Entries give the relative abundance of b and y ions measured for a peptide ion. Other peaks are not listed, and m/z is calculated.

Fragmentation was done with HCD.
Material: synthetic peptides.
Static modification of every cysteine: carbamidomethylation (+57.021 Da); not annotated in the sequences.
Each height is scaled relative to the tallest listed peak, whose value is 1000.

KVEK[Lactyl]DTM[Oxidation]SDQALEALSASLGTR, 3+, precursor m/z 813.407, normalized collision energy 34
[175.119]=1000 (y1)
[228.171]=123 (b2)
[333.188]=210 (y3)
[357.213]=155 (b3)
[446.272]=489 (y4)
[533.304]=204 (y5)
[557.329]=140 (b4)
[604.341]=259 (y6)
[661.301]=218 (b11++)
[691.373]=800 (y7)
[773.404]=150 (b6)
[804.457]=887 (y8)
[833.409]=213 (y16++)
[874.425]=320 (b15++)
[875.495]=277 (y9)
[1004.537]=626 (y10)

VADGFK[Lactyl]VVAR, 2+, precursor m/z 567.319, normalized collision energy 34
[171.113]=282 (b2)
[175.119]=196 (y1)
[246.156]=163 (y2)
[286.140]=76 (b3)
[322.708]=29 (y5++)
[345.224]=214 (y3)
[396.242]=28 (y6++)
[444.293]=382 (y4)
[644.409]=534 (y5)
[791.477]=182 (y6)
[848.499]=549 (y7)
[963.526]=1000 (y8)
[1034.563]=427 (y9)

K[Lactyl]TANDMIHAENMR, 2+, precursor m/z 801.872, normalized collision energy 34
[175.119]=557 (y1)
[302.171]=396 (b2)
[306.159]=48 (y2)
[373.208]=104 (b3)
[379.174]=119 (y6++)
[420.202]=138 (y3)
[487.251]=64 (b4)
[501.236]=79 (y8++)
[549.245]=106 (y4)
[602.278]=57 (b5)
[620.282]=505 (y5)
[651.290]=99 (y11++)
[701.814]=81 (y12++)
[757.341]=1000 (y6)
[870.425]=380 (y7)
[1001.466]=377 (y8)
[1116.492]=246 (y9)
[1230.535]=295 (y10)
[1301.573]=421 (y11)
[1402.620]=128 (y12)

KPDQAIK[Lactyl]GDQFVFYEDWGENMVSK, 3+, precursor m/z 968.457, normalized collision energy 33
[147.113]=1000 (y1)
[234.145]=592 (y2)
[333.213]=355 (y3)
[464.254]=299 (y4)
[540.278]=335 (b5)
[578.297]=301 (y5)
[650.830]=342 (b11++)
[653.362]=484 (b6)
[764.361]=694 (y7)
[853.478]=514 (b7)
[950.440]=803 (y8)
[1065.467]=728 (y9)
[1153.585]=501 (b10)
[1194.510]=850 (y10)
[1300.653]=399 (b11)
[1357.573]=679 (y11)
[1399.722]=485 (b12)
[1504.641]=721 (y12)

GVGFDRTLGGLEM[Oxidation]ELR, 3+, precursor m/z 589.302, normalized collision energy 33
[157.097]=71 (b2)
[175.119]=373 (y1)
[288.203]=147 (y2)
[403.707]=59 (y6++)
[417.246]=73 (y3)
[517.271]=56 (y9++)
[564.281]=143 (y4)
[675.330]=383 (b13++)
[693.324]=451 (y5)
[796.393]=134 (b15++)
[806.408]=108 (y6)
[863.429]=304 (y7)
[920.451]=1000 (y8)
[1033.535]=146 (y9)